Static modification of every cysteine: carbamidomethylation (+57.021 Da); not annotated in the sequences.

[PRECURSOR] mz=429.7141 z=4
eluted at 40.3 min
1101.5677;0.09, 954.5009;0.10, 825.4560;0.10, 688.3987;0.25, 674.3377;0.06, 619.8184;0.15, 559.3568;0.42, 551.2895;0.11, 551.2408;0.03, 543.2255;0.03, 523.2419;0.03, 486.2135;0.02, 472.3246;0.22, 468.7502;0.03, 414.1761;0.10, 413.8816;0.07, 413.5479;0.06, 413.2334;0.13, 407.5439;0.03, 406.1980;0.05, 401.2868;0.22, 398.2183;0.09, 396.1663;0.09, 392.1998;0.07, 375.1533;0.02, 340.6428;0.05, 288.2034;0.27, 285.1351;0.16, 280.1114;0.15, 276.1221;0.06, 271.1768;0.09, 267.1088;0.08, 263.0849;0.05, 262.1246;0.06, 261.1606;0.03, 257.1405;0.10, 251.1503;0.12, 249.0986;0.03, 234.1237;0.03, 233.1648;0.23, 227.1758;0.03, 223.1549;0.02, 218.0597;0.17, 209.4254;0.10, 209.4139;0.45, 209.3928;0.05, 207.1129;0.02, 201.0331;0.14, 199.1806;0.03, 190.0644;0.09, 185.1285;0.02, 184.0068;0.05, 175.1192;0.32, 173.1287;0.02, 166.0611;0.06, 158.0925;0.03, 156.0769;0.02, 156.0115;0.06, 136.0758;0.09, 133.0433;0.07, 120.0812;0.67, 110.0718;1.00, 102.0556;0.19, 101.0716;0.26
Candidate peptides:
#1 GCFLHFEHESALIR - 0.99
Calculated monoisotopic mass: 1714.8250 Da | Mass error: +1.4 ppm | Matched intensity: 75% | Bonds covered: 11 of 13 | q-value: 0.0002 | Residues the ladder does not order: G1-C2, F3-L4
Fragment ions: 102.06 -> imm E | 110.07 -> imm H | 120.08 -> imm F | 133.04 -> imm C(cam) | 158.09 -> y1-NH3 | 175.12 -> y1 | 185.13 -> int AL | 190.06 -> a2 | 199.18 -> int LI-CO | 218.06 -> b2 | 223.15 -> int LH-CO | 227.18 -> int LI | 233.16 -> int FL-CO | 249.10 -> int EH-H2O | 251.15 -> int LH | 257.14 -> int HF-CO | 261.16 -> int FL | 267.11 -> int EH | 271.18 -> y2-NH3 | 285.14 -> int HF | 288.20 -> y2 | 396.17 -> int HFE-H2O | 398.22 -> int FLH | 401.29 -> y3 | 413.23 -> y7²⁺ | 413.55 -> y10³⁺ | 413.88 -> y10³⁺ iso1 | 414.18 -> int HFE | 468.75 -> y8-H2O²⁺ | 472.32 -> y4 | 551.24 -> int HFEH | 551.29 -> y9²⁺ | 559.36 -> y5 | 619.82 -> y10²⁺ | 688.40 -> y6 | 825.46 -> y7 | 954.50 -> y8 | 1101.57 -> y9

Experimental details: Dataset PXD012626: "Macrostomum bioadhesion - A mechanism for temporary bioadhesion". Organism of origin: Macrostomum lignano. For digestion, trypsin was used. Fragmentation was carried out by HCD, with Q Exactive as the instrument.